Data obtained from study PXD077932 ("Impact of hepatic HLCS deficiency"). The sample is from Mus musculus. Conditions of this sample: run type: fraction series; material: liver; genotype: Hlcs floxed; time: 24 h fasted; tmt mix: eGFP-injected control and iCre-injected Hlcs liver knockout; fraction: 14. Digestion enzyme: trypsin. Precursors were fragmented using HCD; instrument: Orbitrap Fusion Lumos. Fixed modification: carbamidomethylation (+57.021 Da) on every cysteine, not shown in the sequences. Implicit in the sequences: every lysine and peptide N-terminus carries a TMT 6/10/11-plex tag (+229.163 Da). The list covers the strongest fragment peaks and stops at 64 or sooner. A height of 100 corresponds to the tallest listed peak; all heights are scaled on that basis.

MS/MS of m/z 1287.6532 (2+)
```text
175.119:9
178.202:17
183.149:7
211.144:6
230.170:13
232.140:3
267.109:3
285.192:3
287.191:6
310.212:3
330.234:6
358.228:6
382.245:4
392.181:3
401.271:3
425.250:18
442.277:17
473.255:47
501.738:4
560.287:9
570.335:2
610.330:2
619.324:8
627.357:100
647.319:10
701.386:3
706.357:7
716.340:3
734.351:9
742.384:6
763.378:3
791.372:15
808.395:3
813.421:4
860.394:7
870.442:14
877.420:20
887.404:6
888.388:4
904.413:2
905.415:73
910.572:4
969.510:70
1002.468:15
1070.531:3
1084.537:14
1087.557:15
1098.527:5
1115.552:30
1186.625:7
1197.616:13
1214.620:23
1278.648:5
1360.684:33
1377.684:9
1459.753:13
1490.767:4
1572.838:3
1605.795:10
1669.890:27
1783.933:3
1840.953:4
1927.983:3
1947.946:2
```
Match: GAN(deam)SSSGNPLVYLDVGADGQPLGR [0.99]
Mods: deamidation on N3 | Chemical formula: C107[13C]4H177N30[15N]O39 | Share of listed intensity explained: 93% | Cleavages seen: 22 of 23 | Measured neutral mass: 2573.292 Da
Ions assigned:
y_1	175.119
int(PL-CO)	183.149
int(PL)	211.144
whole tag	230.170
y_2	232.140
b_1	287.191
int(PLV)	310.212
a_2	330.234
b_2	358.228
int(YLD)	392.181
y_4-NH3	425.250
y_4	442.277
b_3	473.255
b_4	560.287
y_5	570.335
y_6-NH3	610.330
a_5	619.324
y_6	627.357
b_5	647.319
int(PLVYLD)	701.386
a_6	706.357
b_6-H2O	716.340
b_6	734.351
y_7	742.384
a_7	763.378
b_7	791.372
y_8	813.421
y_9	870.442
a_8	877.420
b_8-H2O	887.404
b_8-NH3	888.388
b_8	905.415
y_10	969.510
b_9	1002.468
y_11	1084.537
a_10	1087.557
b_10-NH3	1098.527
b_10	1115.552
a_11	1186.625
y_12	1197.616
b_11	1214.620
precursor-H2O^2	1278.648
y_13	1360.684
b_12	1377.684
y_14	1459.753
b_13	1490.767
y_15	1572.838
b_14	1605.795
y_16	1669.890
y_17	1783.933
y_18	1840.953
y_19	1927.983
b_18	1947.946